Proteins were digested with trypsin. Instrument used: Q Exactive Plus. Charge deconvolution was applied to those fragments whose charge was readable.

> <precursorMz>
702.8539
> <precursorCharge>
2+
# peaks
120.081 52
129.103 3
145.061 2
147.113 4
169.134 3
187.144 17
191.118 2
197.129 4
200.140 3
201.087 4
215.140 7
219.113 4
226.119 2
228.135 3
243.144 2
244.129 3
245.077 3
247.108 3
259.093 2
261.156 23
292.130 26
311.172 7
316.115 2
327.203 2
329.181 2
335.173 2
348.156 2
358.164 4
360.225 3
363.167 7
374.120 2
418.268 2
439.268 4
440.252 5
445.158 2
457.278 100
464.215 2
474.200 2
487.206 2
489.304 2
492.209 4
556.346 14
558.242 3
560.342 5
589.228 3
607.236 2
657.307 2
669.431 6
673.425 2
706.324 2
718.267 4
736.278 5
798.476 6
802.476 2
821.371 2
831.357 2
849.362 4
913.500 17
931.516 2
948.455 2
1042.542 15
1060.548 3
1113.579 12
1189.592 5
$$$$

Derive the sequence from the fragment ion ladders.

Precursor m/z 702.8539 at 2+ works out to 1403.693 Da neutral mass.

For the y series, read from the C-terminus and start from water plus a proton (19.018):
y1 147.113: +128.095 = K
y2 261.156: +114.043 = N
y3 360.225: +99.069 = V
y4 457.278: +97.053 = P
y5 556.346: +99.068 = V
y6 669.431: +113.085 = L/I
y7 798.476: +129.045 = E
y8 913.500: +115.024 = D
y9 1042.542: +129.042 = E
y10 1113.579: +71.037 = A
MH+ minus the last y ion: 291.12 = a gap, perhaps Q + Y

b ions: N-terminus first, starting mass one proton (1.007):
b2 145.061: +144.054 = a gap, perhaps G + S
b3 292.130: +147.069 = F
b4 363.167: +71.037 = A
b5 492.209: +129.042 = E
b6 607.236: +115.027 = D
b7 736.278: +129.042 = E
b8 849.362: +113.084 = L/I

That gives [144.054]FAEDELVPVNK; these steps do not settle the rest. Mass does not tell L from I, so L stands for either.

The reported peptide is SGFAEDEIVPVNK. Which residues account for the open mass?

144.054 Da is SG, whose residues add up to 144.053.
Total: 1403.693 Da calculated, 1403.693 Da from the precursor.

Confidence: 0.99
Peak labels: 457.278: y4; 120.081: immonium F; 292.130: b3; 261.156: y2; 913.500: y8; 1042.542: y9; 556.346: y5; 1113.579: y10; 363.167: b4; 311.172: int(PVN); 798.476: y7; 669.431: y6; 736.278: b7; 440.252: y4-NH3; 718.267: b7-H2O; 439.268: y4-H2O; 197.129: int(VP); 147.113: y1; 492.209: b5; 201.087: int(AE); 358.164: int(DEI); 219.113: int(FA); 849.362: b8; 129.103: y1-H2O; 589.228: b6-H2O; 360.225: y3; 244.129: y2-NH3; 245.077: int(ED); 169.134: int(VP-CO); 191.118: int(FA-CO); 607.236: b6; 445.158: int(AEDE); 474.200: b5-H2O; 243.144: y2-H2O; 464.215: a5; 831.357: b8-H2O; 348.156: int(FAE); 487.206: int(EDEI); 316.115: int(AED); 821.371: a8; 335.173: a4; 145.061: b2; 374.120: int(EDE)